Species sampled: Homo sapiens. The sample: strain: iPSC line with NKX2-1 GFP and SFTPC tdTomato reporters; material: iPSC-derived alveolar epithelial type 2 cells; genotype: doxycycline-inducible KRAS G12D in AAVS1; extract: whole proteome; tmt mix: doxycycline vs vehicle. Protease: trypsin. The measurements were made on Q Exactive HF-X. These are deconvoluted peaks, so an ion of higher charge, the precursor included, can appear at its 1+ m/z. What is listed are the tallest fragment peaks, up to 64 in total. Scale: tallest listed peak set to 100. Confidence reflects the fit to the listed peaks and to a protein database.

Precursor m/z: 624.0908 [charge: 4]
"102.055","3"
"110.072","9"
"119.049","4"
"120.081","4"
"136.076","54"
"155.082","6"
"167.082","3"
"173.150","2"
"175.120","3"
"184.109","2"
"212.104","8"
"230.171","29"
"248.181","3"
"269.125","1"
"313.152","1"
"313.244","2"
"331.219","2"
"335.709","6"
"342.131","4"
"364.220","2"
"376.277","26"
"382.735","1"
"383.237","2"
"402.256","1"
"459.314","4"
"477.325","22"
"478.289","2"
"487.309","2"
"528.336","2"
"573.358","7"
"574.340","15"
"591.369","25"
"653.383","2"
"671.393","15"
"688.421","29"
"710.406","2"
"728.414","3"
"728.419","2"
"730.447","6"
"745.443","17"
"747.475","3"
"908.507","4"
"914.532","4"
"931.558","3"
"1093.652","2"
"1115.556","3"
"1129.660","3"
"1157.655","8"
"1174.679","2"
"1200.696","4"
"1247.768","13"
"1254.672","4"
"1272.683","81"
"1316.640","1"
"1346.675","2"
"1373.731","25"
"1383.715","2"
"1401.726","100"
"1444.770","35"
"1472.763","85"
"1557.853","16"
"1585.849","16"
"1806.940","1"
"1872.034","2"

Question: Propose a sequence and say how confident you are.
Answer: [TMT6plex]-TFLRPSPEDEAIYGPNTK[TMT6plex]
Reliability: 0.99

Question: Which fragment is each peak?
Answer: 102.055 imm(E) | 120.081 imm(F) | 136.076 imm(Y) | 155.082 int GP | 184.109 int PN-CO | 212.104 int PN | 230.171 whole tag | 269.125 int GPN | 313.152 int PNT | 331.219 b1 | 335.709 y4-H2O++ | 342.131 int PED | 364.220 y5-H2O++ | 376.277 y1 | 459.314 y2-H2O | 477.325 y2 | 478.289 b2 | 573.358 b3-H2O | 574.340 y3-NH3 | 591.369 b3 | 671.393 y4-NH3 | 688.421 y4 | 728.414 y5-NH3 | 730.447 b4-NH3 | 745.443 y5 | 747.475 b4 | 908.507 y6 | 914.532 b6-NH3 | 931.558 b6 | 1129.660 a8 | 1157.655 b8 | 1254.672 b9-H2O | 1272.683 b9 | 1373.731 a10 | 1383.715 b10-H2O | 1401.726 b10 | 1444.770 a11 | 1472.763 b11 | 1557.853 a12 | 1585.849 b12